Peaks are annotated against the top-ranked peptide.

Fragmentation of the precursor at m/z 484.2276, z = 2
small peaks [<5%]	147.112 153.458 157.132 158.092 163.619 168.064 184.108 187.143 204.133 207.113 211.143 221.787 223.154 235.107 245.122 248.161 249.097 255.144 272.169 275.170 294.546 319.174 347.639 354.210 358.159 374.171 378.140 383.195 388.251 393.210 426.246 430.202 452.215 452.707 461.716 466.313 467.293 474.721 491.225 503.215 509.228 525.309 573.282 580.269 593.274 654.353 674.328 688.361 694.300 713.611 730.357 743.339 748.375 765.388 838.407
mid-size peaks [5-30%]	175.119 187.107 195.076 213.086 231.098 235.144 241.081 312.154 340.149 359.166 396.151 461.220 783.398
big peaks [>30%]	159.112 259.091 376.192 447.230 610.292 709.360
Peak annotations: {"y1 +R": 175.119, "y3 +GS": 319.174, "y4 +G": 376.192, "y5 +A": 447.230, "y6 +Y": 610.292, "y7 +V": 709.360, "y8 +E": 838.407, "b2 +EE": 259.091, "b3 +V": 358.159, "y1-NH3": 158.092, "y2-NH3": 245.122, "y4-NH3": 359.166, "y5-NH3": 430.202, "b2-H2O": 241.081, "b3-H2O": 340.149, "b4-H2O": 503.215, "a2": 231.098, "int YA-CO": 207.113, "int YA": 235.107}
Putative peptide: EEVYAGGSR
Confidence: firm, 99%
Mods: none; Formula: C40H62N12O16; Monoisotopic mass: 966.4407 Da; Mass error: -0.0 ppm; Explained intensity: 65%; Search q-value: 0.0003; Neutral mass: 966.441 Da; Stretches of unproven order: G7-S8

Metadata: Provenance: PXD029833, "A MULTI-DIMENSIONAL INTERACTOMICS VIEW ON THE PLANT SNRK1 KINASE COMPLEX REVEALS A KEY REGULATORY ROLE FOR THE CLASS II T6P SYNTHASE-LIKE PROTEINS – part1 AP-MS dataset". Organism(s): Arabidopsis thaliana. GSrhino tag affinity purification on IgG magnetic beads from total protein extracts (some with DSP cross-linking or digitonin, or TAP), on-bead or in-solution Trypsin/Lys-C digestion, label-free LC-MS/MS on LTQ Orbitrap Velos or Q Exactive. Proteins were proteolysed with trypsin.